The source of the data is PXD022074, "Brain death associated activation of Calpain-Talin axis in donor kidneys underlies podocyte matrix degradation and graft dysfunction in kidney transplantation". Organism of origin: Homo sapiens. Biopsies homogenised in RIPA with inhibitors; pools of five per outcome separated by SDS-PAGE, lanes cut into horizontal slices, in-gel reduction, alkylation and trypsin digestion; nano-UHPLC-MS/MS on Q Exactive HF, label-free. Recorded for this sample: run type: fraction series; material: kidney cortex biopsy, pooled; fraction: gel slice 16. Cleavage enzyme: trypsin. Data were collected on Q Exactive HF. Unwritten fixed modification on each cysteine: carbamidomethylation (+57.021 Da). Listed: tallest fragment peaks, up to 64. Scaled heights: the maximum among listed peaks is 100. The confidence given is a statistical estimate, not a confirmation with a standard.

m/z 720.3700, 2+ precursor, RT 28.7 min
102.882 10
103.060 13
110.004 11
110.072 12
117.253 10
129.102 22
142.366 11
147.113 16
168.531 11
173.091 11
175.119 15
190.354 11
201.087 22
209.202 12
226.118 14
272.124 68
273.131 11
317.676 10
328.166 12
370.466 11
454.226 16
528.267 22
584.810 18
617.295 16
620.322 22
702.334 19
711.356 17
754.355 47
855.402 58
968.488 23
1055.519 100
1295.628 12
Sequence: EAAISLTHENAQR
Chance of being right: 90%
Elemental formula: C59H98N20O22
Protein: MTRF1L release factor glutamine methyltransferase (HEMK1, Q9Y5R4)
Protein positions: 193-205
Protein's organism: Homo sapiens
Measured neutral mass: 1438.725 Da
Interpreted peaks:
immonium H 110.07
a2 173.09
y1 175.12
b2 201.09
b3 272.12
b5-H2O 454.23
y9++ 528.27
y10++ 584.81
y5 617.30
y11++ 620.32
precursor-H2O++ 711.36
y6 754.36
y7 855.40
y8 968.49
y9 1055.52